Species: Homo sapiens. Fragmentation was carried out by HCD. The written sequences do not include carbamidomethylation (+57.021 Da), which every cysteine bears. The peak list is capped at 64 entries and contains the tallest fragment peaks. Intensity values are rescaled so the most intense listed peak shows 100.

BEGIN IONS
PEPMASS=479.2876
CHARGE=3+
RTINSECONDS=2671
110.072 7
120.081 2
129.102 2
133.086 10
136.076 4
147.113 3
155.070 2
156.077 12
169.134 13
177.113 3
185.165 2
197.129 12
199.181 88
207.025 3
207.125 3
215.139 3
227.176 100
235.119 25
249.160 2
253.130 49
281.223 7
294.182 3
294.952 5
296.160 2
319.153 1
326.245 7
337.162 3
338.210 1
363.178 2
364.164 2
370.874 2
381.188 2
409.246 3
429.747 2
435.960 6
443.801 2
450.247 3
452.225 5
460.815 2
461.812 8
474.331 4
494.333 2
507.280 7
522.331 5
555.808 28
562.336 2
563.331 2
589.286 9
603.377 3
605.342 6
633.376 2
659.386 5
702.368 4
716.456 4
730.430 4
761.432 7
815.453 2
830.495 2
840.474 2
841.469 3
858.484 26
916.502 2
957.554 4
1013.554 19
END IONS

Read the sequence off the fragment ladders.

Neutral mass 1434.841 Da (precursor m/z 479.2876, 3+).

With water plus a proton (19.018) as the starting point, the y ladder from the C-terminus reads:
y1 156.077: +137.059 = H
y2 253.130: +97.053 = P
y3 381.188: +128.058 = Q
y4 452.225: +71.037 = A
y5 589.286: +137.061 = H
y6 702.368: +113.082 = L/I
y7 815.453: +113.085 = L/I
y8 916.502: +101.049 = T
y9 1013.554: +97.052 = P
Remaining mass between the last y ion and MH+: 422.29 = a gap that this step does not resolve

b series from the N-terminal end, starting value H+ (1.007):
b2 227.176: +226.169 = a mass that would fit L/I + L/I
b3 326.245: +99.069 = V

Joining the ladders at b 326.245 and y 1013.554: 97.06 = P

Putting the steps together: <gap 226.169>VPPTLLHAQPH. This is not a full sequence. Leu and Ile weigh the same, so both are written L.

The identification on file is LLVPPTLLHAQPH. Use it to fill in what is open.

226.169 = LL (calculated 226.168)
The whole peptide comes to 1434.835 Da, against 1434.841 measured.

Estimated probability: 0.99
Annotation: 110.072 imm(H); 156.077 y(1); 169.134 VP-CO internal; 197.129 VP internal; 199.181 a(2); 215.139 TL internal; 227.176 b(2); 235.119 y(2)-H2O; 253.130 y(2); 294.182 VPP internal; 296.160 PPT internal; 326.245 b(3); 337.162 HAQ internal; 363.178 y(3)-H2O; 364.164 y(3)-NH3; 370.874 y(10)^3; 381.188 y(3); 409.246 PPTL internal; 450.247 LHAQ internal; 452.225 y(4); 507.280 y(9)^2; 522.331 PPTLL internal; 555.808 y(10)^2; 562.336 PTLLH internal; 589.286 y(5); 605.342 y(11)^2; 633.376 PTLLHA internal; 659.386 PPTLLH internal; 702.368 y(6); 815.453 y(7); 916.502 y(8); 1013.554 y(9)